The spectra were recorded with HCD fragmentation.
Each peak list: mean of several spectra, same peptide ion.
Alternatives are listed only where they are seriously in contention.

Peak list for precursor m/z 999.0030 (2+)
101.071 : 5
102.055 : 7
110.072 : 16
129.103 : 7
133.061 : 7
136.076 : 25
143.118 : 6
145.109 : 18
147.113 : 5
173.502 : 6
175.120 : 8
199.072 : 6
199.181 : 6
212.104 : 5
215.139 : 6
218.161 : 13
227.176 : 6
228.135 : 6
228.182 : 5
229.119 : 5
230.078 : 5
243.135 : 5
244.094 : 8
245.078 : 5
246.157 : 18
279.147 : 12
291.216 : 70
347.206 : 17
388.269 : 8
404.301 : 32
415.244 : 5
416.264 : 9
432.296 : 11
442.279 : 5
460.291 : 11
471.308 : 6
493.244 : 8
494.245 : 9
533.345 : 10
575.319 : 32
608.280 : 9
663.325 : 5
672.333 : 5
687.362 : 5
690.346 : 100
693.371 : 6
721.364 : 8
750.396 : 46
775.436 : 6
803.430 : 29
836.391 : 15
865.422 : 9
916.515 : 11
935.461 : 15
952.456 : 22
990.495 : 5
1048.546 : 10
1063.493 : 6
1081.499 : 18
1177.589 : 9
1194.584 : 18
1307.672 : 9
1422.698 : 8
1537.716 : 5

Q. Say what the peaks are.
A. imm(E) 102.055, whole tag 145.109, internal II-CO 199.181, internal TL 215.139, a1 218.161, internal II 227.176, internal LD 229.119, internal IE 243.135, b1 246.157, y1 291.216, b2 347.206, y2 404.301, a3 432.296, b3-H2O 442.279, b3 460.291, y3 533.345, b4 575.319, b5-H2O 672.333, b5 690.346, y4 693.371, y5 750.396, a6 775.436, b6 803.430, y6 865.422, b7 916.515, y7 952.456, precursor-NH3^2 990.495, y8-H2O 1063.493, y8 1081.499, y9 1194.584, y10 1307.672, y11 1422.698, y12 1537.716

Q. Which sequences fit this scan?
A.
#1 (itraq4)-TTLDDIIESDGC(cam)EIK(itraq4) 0.99

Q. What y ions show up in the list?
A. y1, y2, y3, y4, y5, y6, y7, y8, y9, y10, y11 and y12.